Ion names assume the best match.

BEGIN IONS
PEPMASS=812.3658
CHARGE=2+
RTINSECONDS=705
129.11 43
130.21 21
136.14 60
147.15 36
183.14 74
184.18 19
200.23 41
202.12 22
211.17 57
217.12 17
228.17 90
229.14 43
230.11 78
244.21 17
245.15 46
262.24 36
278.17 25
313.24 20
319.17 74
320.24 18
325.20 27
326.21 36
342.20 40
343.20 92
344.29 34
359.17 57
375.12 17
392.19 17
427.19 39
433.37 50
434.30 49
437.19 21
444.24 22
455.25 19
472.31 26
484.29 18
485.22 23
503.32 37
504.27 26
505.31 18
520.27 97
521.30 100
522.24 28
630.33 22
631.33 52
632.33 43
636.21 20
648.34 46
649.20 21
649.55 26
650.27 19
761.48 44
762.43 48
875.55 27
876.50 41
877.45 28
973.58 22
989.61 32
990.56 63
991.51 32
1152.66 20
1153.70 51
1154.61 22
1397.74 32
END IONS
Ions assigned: 129.11 -> y1-H2O; 136.14 -> imm Y; 147.15 -> y1; 200.23 -> a2; 211.17 -> b2-NH3; 228.17 -> b2; 244.21 -> y2-H2O; 262.24 -> y2; 319.17 -> y3; 325.20 -> b3-H2O; 326.21 -> b3-NH3; 343.20 -> b3; 433.37 -> y4; 444.24 -> a4; 455.25 -> b4-NH3; 472.31 -> b4; 520.27 -> y5; 630.33 -> y6-H2O; 648.34 -> y6; 649.20 -> y6 13C; 761.48 -> y7; 875.55 -> y8; 989.61 -> y9; 1152.66 -> y10
Candidate: LNDEYNNLQSNGDK 99%
Modifications: none | Calculated mass: 1622.7172 Da | Precursor mass error: -0.1 ppm | Share of listed intensity explained: 42% | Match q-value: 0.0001 | Taxon: Apis mellifera | Observed mass: 1622.717 Da | Order taken from the database: L1-N2

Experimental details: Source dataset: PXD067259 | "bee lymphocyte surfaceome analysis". Sample: Apis mellifera. Experimental condition: material: hemocytes; extract: cell-surface tryptic shaving peptides. Proteins were proteolysed with trypsin. The mass spectrometer used was Orbitrap Exploris 240, with HCD as the fragmentation method. Fragment tolerance: 0.5 m/z.